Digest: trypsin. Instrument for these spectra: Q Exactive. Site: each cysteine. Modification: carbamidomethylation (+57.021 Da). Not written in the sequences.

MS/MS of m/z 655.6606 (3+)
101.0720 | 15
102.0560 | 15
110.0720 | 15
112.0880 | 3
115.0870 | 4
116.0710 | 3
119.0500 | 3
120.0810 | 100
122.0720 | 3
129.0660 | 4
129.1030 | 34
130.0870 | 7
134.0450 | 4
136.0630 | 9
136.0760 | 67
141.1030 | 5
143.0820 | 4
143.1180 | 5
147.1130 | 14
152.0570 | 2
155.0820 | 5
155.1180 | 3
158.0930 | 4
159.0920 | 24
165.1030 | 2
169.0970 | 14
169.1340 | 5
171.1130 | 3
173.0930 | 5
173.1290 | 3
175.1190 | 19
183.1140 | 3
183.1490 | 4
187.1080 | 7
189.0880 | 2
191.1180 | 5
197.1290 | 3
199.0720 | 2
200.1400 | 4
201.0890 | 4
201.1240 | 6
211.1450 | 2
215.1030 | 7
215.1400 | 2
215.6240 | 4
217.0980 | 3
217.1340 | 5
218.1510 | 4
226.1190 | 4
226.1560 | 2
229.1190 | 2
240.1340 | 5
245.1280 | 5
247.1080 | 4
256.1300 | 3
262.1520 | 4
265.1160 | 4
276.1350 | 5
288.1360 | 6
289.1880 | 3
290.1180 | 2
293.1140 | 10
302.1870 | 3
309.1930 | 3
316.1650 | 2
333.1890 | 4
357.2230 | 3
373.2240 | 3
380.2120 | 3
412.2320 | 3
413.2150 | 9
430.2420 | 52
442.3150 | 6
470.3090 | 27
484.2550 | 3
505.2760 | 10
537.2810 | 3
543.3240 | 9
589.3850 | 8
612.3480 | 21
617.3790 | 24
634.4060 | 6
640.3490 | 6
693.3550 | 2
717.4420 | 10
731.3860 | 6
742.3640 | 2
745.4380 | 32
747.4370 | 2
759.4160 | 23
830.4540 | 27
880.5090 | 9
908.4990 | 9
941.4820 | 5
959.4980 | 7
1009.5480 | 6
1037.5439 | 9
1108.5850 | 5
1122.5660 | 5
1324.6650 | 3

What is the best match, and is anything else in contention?
RISLFQYEAFS(+79.97)LPASR, secure

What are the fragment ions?
y1 +R = 175.1190, y2 +S = 262.1520, y3 +A = 333.1890, y4 +P = 430.2420, y4 2+ = 215.6240, y5 +L = 543.3240, b3 +RIS = 357.2230, b4 +L = 470.3090, b5 +F = 617.3790, b5 2+ = 309.1930, b6 +Q = 745.4380, b6 2+ = 373.2240, b7 +Y = 908.4990, b8 +E = 1037.5439, b9 +A = 1108.5850, y1-NH3 = 158.0930, y2-NH3 = 245.1280, y3-NH3 = 316.1650, y4-H2O = 412.2320, y4-NH3 = 413.2150, y6-H3PO4 = 612.3480, y7-H3PO4 = 759.4160, y7-H3PO4 2+ = 380.2120, y8-H3PO4 = 830.4540, y9-H3PO4 = 959.4980, y10-H3PO4 = 1122.5660, b11-H3PO4 = 1324.6650, a4 = 442.3150, a5 = 589.3850, a6 = 717.4420, a7 = 880.5090, a8 = 1009.5480, PA-CO internal = 141.1030, PA internal = 169.0970, EA-CO internal = 173.0930, IS-CO internal = 173.1290, IS-H2O internal = 183.1140, LP-CO internal = 183.1490, EA internal = 201.0890, IS internal = 201.1240, LP internal = 211.1450, PAS internal = 256.1300, FQ internal = 276.1350, YE internal = 293.1140, immonium Q = 101.0720, immonium E = 102.0560, immonium R-NH3 = 112.0880, immonium F = 120.0810, immonium Y = 136.0760

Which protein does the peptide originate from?
non-specific serine/threonine protein kinase (stk-30, Q7RX41), residues 92 to 107.